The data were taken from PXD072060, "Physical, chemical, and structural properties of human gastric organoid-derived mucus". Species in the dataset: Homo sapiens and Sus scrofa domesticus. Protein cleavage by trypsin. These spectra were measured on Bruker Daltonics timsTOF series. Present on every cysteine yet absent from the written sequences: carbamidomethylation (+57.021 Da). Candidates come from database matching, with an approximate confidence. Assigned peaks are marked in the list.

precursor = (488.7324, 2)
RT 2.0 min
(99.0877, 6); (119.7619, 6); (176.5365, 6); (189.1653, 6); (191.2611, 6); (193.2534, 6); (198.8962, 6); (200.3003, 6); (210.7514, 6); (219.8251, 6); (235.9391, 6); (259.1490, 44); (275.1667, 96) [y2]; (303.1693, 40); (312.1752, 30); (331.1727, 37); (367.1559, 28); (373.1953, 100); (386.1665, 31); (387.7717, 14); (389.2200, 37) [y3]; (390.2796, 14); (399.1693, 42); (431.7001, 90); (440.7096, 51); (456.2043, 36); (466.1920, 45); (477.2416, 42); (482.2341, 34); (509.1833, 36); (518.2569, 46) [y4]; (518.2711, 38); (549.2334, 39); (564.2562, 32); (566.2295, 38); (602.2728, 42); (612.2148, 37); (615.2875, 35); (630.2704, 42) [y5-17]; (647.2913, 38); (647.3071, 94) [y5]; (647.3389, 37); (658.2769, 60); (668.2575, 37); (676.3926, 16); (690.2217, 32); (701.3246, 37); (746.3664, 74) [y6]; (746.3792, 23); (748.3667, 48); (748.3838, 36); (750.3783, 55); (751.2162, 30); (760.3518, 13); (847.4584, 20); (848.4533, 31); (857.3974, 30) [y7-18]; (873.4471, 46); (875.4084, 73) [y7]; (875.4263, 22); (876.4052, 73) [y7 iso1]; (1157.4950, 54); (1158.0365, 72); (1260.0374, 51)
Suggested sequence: TEVEENQK, probability 99%
Precursor mass error: -0.7 ppm
Matched intensity: 24%
Observed mass: 975.450 Da
Residues whose order the peaks leave open: Q7-K8